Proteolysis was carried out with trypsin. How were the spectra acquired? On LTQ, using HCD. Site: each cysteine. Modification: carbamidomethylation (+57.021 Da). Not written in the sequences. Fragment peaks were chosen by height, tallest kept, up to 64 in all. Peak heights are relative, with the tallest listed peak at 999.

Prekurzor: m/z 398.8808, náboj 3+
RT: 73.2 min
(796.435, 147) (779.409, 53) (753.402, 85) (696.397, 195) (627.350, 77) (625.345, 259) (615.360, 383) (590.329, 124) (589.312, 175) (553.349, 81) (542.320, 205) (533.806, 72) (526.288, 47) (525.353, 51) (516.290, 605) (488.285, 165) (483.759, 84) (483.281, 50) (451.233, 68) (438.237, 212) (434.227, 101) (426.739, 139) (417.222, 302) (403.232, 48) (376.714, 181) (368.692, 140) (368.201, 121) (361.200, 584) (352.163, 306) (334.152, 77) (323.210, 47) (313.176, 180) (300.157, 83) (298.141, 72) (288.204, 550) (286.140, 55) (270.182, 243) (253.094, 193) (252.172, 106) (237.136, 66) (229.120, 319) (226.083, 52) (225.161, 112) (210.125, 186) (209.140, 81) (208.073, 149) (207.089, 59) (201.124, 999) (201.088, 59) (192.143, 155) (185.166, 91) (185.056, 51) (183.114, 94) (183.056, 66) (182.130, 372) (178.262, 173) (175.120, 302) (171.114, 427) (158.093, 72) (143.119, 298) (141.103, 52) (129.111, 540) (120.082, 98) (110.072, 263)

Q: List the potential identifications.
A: DLVDHVVGNAR
Estimated confidence: confident, 99%

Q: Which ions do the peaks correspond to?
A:
110.072	H immonium
158.093	y1-NH3
175.120	y1
201.124	a2
229.120	b2
352.163	VDH internal
368.201	y7-NH3 2+
376.714	y7 2+
417.222	y4
434.227	y8 2+
451.233	VDHV internal
483.759	y9 2+
516.290	y5
615.360	y6